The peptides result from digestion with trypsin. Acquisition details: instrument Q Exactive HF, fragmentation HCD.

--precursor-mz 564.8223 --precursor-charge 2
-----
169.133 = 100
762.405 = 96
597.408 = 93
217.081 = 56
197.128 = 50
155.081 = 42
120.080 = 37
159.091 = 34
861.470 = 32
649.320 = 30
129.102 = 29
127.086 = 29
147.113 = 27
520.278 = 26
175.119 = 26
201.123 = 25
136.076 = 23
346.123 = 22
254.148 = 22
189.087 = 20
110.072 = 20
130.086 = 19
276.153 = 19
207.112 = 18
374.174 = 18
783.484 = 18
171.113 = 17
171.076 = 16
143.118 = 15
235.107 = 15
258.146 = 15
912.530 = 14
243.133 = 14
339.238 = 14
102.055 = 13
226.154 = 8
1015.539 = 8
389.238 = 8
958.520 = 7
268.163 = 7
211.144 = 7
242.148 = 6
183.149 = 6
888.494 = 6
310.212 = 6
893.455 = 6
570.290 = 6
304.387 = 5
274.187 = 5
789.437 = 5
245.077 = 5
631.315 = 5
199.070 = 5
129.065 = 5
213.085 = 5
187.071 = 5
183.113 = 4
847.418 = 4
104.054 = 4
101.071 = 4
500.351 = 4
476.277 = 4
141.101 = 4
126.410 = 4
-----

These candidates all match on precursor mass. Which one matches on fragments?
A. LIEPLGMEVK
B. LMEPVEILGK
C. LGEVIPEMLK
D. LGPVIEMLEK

Answer: D
The matched b and y ions number 2 for A, 4 for B, 5 for C and 11 for D.

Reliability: 0.99
Assigned peaks: {"102.06": "imm(E)", "104.05": "imm(M)", "129.10": "y1-H2O", "130.09": "y1-NH3", "143.12": "a2", "147.11": "y1", "171.11": "b2", "254.15": "internal GPV", "258.15": "y2-H2O", "268.16": "b3", "276.15": "y2", "310.21": "internal PVI", "374.17": "internal IEM", "389.24": "y3", "520.28": "y4", "570.29": "internal PVIEM", "631.32": "y5-H2O", "649.32": "y5", "762.41": "y6", "861.47": "y7", "958.52": "y8", "1015.54": "y9"}